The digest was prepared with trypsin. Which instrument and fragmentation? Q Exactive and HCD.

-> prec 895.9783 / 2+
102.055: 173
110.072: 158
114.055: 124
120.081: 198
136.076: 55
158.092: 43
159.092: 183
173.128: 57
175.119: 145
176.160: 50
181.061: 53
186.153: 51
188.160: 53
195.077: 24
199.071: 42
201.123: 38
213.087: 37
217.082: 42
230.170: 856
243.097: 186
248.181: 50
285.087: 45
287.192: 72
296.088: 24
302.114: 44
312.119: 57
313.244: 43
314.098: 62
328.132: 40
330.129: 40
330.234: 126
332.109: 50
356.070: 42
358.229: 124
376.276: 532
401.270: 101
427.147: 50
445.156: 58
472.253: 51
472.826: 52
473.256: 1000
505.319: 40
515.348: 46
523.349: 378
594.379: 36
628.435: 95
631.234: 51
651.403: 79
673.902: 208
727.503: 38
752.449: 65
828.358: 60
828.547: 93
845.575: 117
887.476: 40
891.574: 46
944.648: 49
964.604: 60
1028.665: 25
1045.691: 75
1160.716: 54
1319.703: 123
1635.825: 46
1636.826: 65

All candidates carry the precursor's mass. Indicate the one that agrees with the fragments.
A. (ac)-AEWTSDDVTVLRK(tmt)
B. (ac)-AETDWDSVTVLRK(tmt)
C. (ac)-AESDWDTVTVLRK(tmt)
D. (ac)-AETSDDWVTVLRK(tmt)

C
Matched b and y ions per candidate: 6 for A, 6 for B, 13 for C and 6 for D.

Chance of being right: 99%
Assignments: 230.170 is whole tag; 376.276 is y1+; 523.349 is y7++; 673.902 is y9++; 243.097 is b2+; 159.092 is Imm-W; 102.055 is Imm-E; 114.055 is b1+; 845.575 is y5+; 628.435 is y3-NH3+; 828.547 is y5-NH3+; 1045.691 is y7+; 314.098 is int ESD-H2O; 445.156 is b4+; 312.119 is b3-H2O+; 1160.716 is y8+; 472.826 is y6++; 631.234 is b5+; 332.109 is int ESD; 427.147 is b4-H2O+; 944.648 is y6+; 515.348 is y2-NH3+; 330.129 is b3+; 727.503 is y4-NH3+; 1028.665 is y7-NH3+